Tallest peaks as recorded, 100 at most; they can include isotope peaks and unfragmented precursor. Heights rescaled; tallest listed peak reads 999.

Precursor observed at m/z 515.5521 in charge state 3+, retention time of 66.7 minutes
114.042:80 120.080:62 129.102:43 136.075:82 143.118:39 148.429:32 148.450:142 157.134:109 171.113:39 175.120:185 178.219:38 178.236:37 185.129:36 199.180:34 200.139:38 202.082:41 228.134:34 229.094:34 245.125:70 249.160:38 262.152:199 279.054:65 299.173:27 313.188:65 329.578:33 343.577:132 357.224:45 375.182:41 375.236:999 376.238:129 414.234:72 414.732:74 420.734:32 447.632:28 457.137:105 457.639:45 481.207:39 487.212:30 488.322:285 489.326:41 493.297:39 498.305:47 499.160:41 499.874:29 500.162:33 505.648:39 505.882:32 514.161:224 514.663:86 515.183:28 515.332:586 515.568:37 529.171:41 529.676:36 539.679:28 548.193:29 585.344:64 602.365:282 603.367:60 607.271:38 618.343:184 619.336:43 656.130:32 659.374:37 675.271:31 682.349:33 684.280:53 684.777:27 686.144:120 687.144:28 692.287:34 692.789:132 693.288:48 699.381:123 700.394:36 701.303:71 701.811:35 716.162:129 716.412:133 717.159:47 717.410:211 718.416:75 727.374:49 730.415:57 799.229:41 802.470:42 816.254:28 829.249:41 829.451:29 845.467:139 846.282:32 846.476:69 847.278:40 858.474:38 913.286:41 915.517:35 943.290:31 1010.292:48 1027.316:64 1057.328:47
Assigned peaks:
ion	m/z
y1 +R	175.120
y2 +S	262.152
y3 +I	375.236
y4 +I	488.322
y5 +N	602.365
y6 +N	716.412
b3 +SGG	202.082
b7	716.162
b8 +L	829.249
b9 +N	943.290
b10 +N	1057.328
y2-NH3	245.125
y3-H2O	357.224
y5-NH3	585.344
y6-NH3	699.381
y12-NH3^2	692.287
int LN-CO	200.139
int LN	228.134
int NN	229.094
y3 iso1	376.238
y4 iso1	489.326
y5 iso1	603.367
b7 iso1	717.159
Call: SGGMSNELNNIISR plus an iron(III) ion in place of three protons (+52.911 Da), site not determined
Est. probability: 90%
Protein: ATP-citrate synthase (Acly, Q91V92) | Protein positions: 653-666

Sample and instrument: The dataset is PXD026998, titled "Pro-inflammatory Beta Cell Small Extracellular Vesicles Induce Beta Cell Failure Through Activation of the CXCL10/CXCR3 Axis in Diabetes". The sample material stems from Mus musculus. Recorded for this sample: strain: MIN6; material: small extracellular vesicles from beta cells. Protease used: trypsin. How were the spectra acquired? On Orbitrap Fusion Lumos, using HCD.